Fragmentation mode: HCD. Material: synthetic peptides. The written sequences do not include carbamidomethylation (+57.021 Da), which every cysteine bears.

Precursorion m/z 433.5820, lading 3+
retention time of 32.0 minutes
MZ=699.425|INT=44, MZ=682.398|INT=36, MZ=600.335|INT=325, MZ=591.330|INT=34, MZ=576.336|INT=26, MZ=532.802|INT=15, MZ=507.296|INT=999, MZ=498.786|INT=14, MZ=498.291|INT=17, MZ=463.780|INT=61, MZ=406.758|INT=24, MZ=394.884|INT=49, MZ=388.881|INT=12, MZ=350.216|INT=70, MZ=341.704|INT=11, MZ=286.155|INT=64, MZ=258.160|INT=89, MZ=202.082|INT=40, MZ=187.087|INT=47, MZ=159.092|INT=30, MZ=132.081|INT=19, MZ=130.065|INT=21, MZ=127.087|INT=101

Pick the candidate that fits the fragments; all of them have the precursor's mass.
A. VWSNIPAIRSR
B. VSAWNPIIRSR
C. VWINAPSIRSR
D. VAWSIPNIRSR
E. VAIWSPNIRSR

A (VWSNIPAIRSR).

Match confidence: very high, 99%
Matched peaks: 159.092 Imm-W, 202.082 internal-SN, 258.160 a2, 286.155 b2, 341.704 y6-NH3++, 350.216 y6++, 406.758 y7++, 463.780 y8++, 498.291 y9-H2O++, 498.786 y9-NH3++, 507.296 y9++, 591.330 y10-H2O++, 600.335 y10++, 682.398 y6-NH3, 699.425 y6